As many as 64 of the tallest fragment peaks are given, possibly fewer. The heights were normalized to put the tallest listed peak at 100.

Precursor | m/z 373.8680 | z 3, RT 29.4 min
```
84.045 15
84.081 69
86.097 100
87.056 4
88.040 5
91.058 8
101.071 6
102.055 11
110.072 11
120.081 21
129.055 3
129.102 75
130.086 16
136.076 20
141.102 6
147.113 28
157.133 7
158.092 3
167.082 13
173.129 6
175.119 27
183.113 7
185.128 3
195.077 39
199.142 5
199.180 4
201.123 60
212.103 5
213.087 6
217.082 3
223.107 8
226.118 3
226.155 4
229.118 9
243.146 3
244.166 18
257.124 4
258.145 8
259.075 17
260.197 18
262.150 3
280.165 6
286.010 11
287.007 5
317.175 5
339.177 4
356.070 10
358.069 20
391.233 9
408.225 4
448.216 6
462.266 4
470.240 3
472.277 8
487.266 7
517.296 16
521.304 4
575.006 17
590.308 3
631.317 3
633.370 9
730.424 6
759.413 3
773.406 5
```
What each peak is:
m/z 147.113: y1 +K
m/z 244.166: y2 +P
m/z 391.233: y3 +F
m/z 633.370: y5 +NK
m/z 730.424: y6 +P
m/z 129.102: y1-H2O
m/z 130.086: y1-NH3
m/z 226.155: y2-H2O
m/z 487.266: y8-NH3^2
m/z 213.087: b2-CH4SO
m/z 259.075: b2-H2O
m/z 102.055: a1
m/z 84.045: immonium E-H2O
m/z 84.081: immonium K-NH3
m/z 86.097: immonium L/I
m/z 87.056: immonium N
m/z 120.081: immonium F
Sequence: EM[Oxidation]LPNKFPK (0.98)
PTMs: oxidation on M2 | Elemental formula: C51H82N12O14S | Monoisotopic mass: 1118.5794 Da | Mass error: +2.5 ppm | Residues whose order the peaks leave open: E1-L3, N5-K6

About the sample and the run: The material is from Schistosoma mansoni. Sample conditions: material: esophageal fragment; time: adult, 45 days after mouse infection. Digestion was done with trypsin.